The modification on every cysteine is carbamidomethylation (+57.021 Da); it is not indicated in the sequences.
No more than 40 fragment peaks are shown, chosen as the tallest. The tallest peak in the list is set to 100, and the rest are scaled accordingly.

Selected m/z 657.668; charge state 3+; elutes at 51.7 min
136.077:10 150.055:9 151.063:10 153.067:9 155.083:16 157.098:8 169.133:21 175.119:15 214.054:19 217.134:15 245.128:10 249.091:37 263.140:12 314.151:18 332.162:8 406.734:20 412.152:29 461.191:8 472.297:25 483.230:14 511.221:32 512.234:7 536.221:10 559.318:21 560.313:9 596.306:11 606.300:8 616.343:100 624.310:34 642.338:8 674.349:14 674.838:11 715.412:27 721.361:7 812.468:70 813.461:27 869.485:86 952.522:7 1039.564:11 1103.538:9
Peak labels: 136.077 [immonium Y] | 155.083 [int. GP] | 157.098 [int. VG] | 175.119 [y1] | 245.128 [y2-NH3] | 249.091 [b2] | 263.140 [int. YV] | 314.151 [int. PFS-H2O] | 332.162 [int. PFS] | 406.734 [y8 2+] | 412.152 [b3] | 472.297 [y4] | 483.230 [a4] | 511.221 [b4] | 536.221 [int. PFSM(ox)G] | 559.318 [y5] | 560.313 [b5-CH4SO] | 606.300 [b5-H2O] | 616.343 [y6] | 624.310 [b5] | 642.338 [y13-CH4SO 2+] | 674.349 [y13 2+] | 715.412 [y7] | 721.361 [b6] | 812.468 [y8] | 869.485 [y9] | 952.522 [y10-CH4SO] | 1103.538 [y11]
Proposed sequence: TM(ox)YVLPFSM(ox)GPVGSPLSR (almost certain, 99%)
Molecular formula: C88H139N21O26S2
Calculated monoisotopic mass: 1969.9642 Da
Explained intensity: 81%
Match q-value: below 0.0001
Precursor neutral mass: 1969.982 Da
Stretches of unproven order: T1-M2, S8-M9, P15-S17

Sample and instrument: In terms of species, the sample is from Homo sapiens. Recorded for this sample: material: kidney biopsy, formalin-fixed paraffin-embedded; clinical group: focal segmental glomerulosclerosis (children). Cleavage enzyme: trypsin. Mass spectrometer: Q Exactive HF. Fragmentation method: HCD.